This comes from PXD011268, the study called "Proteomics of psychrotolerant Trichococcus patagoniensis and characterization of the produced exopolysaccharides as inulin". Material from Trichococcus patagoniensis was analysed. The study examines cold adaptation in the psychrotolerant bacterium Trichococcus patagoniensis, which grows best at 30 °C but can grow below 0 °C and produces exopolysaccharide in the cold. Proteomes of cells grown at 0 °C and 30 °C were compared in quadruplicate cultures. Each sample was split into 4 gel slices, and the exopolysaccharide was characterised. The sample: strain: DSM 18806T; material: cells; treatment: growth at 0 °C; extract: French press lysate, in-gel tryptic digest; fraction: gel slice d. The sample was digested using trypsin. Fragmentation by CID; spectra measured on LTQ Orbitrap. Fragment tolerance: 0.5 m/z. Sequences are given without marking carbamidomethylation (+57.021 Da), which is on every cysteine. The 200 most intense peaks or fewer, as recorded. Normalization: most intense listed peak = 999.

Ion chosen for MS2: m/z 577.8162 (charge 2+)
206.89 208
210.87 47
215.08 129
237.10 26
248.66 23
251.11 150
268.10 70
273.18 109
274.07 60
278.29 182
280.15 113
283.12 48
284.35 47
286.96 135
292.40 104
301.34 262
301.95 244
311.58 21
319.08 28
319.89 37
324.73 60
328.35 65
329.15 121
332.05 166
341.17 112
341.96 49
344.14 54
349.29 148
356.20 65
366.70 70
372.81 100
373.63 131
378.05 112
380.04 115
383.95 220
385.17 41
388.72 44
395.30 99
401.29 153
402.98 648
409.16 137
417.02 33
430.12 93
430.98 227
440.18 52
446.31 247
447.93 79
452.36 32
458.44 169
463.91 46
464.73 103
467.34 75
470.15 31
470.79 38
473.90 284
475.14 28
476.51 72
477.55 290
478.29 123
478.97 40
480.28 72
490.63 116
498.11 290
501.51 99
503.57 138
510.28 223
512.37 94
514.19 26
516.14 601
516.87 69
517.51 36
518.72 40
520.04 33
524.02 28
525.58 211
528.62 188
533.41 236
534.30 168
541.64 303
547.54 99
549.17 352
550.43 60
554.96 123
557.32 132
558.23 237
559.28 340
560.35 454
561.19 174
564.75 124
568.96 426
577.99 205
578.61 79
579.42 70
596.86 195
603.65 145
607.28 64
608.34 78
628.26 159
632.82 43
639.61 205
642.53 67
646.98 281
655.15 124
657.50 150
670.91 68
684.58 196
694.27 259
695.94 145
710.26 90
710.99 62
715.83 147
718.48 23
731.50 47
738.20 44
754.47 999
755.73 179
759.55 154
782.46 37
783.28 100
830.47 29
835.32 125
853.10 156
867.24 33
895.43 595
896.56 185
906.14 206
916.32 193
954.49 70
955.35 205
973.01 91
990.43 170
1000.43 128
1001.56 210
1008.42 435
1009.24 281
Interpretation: GPFVDEHLIK
How sure: high
Formula: C54H83N13O15
Monoisotopic mass: 1153.6132 Da
Error: +4.1 ppm
Explained intensity: 26%
Cleavages seen: 9 of 9
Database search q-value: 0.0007
Source protein: Small ribosomal subunit protein uS19 (rpsS, A0A2T5IP91)
Precursor neutral mass: 1153.618 Da
Ion assignments:
* 301.95 = b3
* 356.20 = y3-NH3
* 401.29 = b4
* 498.11 = b5-H2O
* 510.28 = y4
* 516.14 = b5
* 549.17 = y9++
* 568.96 = p-H2O++
* 754.47 = y6
* 782.46 = b7
* 895.43 = b8
* 896.56 = b8 13C
* 990.43 = b9-H2O
* 1000.43 = y8
* 1008.42 = b9
* 1009.24 = b9 13C